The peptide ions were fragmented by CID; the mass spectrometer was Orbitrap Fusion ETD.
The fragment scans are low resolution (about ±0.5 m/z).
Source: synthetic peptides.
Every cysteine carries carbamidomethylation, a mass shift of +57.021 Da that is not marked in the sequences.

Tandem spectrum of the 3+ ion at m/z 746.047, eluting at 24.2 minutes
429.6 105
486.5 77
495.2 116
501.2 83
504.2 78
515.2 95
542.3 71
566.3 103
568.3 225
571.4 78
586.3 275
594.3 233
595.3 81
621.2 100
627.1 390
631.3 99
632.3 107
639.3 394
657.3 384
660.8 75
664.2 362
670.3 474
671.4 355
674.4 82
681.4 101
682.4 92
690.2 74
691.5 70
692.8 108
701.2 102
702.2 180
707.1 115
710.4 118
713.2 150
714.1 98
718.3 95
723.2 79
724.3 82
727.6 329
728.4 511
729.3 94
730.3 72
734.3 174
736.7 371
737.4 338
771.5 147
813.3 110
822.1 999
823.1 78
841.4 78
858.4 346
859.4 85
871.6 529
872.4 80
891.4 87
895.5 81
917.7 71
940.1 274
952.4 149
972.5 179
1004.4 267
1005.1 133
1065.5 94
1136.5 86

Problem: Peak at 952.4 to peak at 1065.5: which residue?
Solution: Delta = 113.1; match: leucine or isoleucine (L/I) (residue mass 113.1).

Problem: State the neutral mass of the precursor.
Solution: The m/z less the proton mass (1.00728), all multiplied by 3, is 2235.119 Da.

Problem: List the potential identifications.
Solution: VEEHVTSLGLAQNPENQSRK
Posterior probability: 99%
Other possibilities: -

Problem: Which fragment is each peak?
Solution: 495.2 b4, 586.3 y10^2, 594.3 b5, 595.3 b5+i, 627.1 y17^3, 632.3 y5, 670.3 y18^3, 690.2 b13^2, 771.5 y14^2, 822.1 y15^2, 841.4 y7-NH3, 858.4 y7, 859.4 y7+i, 871.6 y16^2, 895.5 b8, 940.1 y17^2, 952.4 b9, 972.5 y8, 1004.4 y18^2, 1065.5 b10, 1136.5 b11